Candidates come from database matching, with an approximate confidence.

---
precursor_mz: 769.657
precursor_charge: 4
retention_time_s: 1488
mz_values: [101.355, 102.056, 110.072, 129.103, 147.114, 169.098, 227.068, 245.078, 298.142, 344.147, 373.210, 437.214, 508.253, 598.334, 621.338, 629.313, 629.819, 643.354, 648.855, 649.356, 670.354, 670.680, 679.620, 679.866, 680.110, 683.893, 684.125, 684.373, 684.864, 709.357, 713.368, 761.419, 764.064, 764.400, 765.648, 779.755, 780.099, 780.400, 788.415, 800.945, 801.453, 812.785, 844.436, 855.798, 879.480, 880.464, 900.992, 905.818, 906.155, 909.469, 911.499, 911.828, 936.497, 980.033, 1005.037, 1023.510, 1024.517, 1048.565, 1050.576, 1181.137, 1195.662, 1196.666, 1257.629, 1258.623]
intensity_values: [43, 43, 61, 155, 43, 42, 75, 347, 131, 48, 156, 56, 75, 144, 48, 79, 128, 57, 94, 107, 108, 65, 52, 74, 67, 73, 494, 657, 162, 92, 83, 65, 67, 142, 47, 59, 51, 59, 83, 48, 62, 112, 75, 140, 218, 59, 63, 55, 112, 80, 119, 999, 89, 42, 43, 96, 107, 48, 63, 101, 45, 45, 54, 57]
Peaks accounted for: y(1) +K = 147.11 | y(3) +PE = 373.21 | y(14)^2 = 800.95 | y(24)^3 = 911.50 | b(2) +ED = 245.08 | b(3) +V = 344.15 | y(1)-H2O = 129.10 | b(2)-H2O = 227.07 | a(1) = 102.06 | imm H = 110.07 | y(14)^2+i = 801.45
Matches:
1. EDVPAEVLQHNKDIFRAQALNEGKPEK (60%)
Measured neutral mass: 3074.599 Da
Probable co-eluting peptide: AVEHAIKGMLPHNSLGAQMFR (3+), giving b(4) = 437.21 | b(5) = 508.25 | b(6) = 621.34 | y(8) = 909.47 | y(9) = 1023.51 | b(10) = 1050.58 | y(11) = 1257.63

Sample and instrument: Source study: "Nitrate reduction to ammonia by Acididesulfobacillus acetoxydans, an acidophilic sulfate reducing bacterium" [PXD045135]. Species sampled: Acididesulfobacillus acetoxydans. The sample: strain: DSM 29876; material: cells; medium: anoxic basal medium with glycerol and yeast extract; time: mid-exponential phase; treatment: sulfate as electron acceptor (20 mM sulfate). The protease here was trypsin. Tandem mass spectra were obtained on Orbitrap Exploris 480 by means of HCD fragmentation.